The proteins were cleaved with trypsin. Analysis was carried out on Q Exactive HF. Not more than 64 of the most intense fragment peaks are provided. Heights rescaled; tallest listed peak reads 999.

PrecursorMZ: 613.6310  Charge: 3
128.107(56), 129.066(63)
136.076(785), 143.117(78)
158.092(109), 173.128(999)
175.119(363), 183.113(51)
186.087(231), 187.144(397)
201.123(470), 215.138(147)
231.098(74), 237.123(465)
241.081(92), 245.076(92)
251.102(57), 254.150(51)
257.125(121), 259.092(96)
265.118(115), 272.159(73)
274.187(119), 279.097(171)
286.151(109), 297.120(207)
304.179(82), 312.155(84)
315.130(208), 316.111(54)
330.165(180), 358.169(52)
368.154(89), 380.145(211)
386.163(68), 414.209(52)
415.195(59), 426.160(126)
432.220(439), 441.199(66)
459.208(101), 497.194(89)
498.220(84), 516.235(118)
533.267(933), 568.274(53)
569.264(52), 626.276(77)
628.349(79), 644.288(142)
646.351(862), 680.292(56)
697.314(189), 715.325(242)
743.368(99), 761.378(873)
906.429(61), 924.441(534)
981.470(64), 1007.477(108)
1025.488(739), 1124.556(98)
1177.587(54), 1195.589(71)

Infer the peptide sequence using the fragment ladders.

The 3+ precursor at m/z 613.6310 corresponds to a neutral mass of 1837.871 Da.

The y ladder begins at 19.018 (water plus a proton) and is read from the C-terminus:
y1 175.119: +156.101 = R
y ion 432.220: +257.101 = perhaps A + W, or C(+57.02) + P, or E + Q (order unknown)
y ion 533.267: +101.047 = T
y ion 646.351: +113.084 = L/I
y ion 761.378: +115.027 = D
y ion 924.441: +163.063 = Y
y ion 1025.488: +101.047 = T
y ion 1124.556: +99.068 = V
y ion 1195.589: +71.033 = A
Remaining mass between the last y ion and MH+: 643.29 = a gap that this step does not resolve

b-ion series, N-terminus onward, starting at 1.007 (a proton):
b2 201.123: +200.116 = perhaps L/I + S, or T + V (order unknown)
b3 330.165: +129.042 = E
b4 459.208: +129.043 = E
b5 516.235: +57.027 = G
b6 644.288: +128.053 = Q
b7 715.325: +71.037 = A

From these steps alone: [200.116]EEGQAVTYDLT[257.101]R. Any L could be I.

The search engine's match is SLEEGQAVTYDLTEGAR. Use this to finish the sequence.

200.116: SL, 200.116 by calculation
257.101: EGA, 257.101 by calculation
The whole peptide comes to 1837.869 Da, against 1837.871 measured.

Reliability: 99%
Peak identities: GA internal 129.066, Imm-Y 136.076, y1-NH3 158.092, a2 173.128, y1 175.119, b2-H2O 183.113, GQ internal 186.087, LT-CO internal 187.144, b2 201.123, LT internal 215.138, TE internal 231.098, TY-CO internal 237.123, EE-H2O internal 241.081, YD-CO internal 251.102, AVT-H2O internal 254.150, GQA internal 257.125, EE internal 259.092, TY internal 265.118, AVT internal 272.159, YD internal 279.097, y3-NH3 286.151, EGQ-H2O internal 297.120, b3-H2O 312.155, EGQ internal 315.130, EEG internal 316.111, b3 330.165, TYD internal 380.145, EGQA internal 386.163, y4-H2O 414.209, y4-NH3 415.195, y4 432.220, b4-H2O 441.199, b4 459.208, b5-H2O 498.220, b5 516.235, y5 533.267, b6-H2O 626.276, b6 644.288, y6 646.351, b7-H2O 697.314, b7 715.325, y7-H2O 743.368, y7 761.378, y8-H2O 906.429, y8 924.441, y9-H2O 1007.477, y9 1025.488, y10 1124.556, y11-H2O 1177.587, y11 1195.589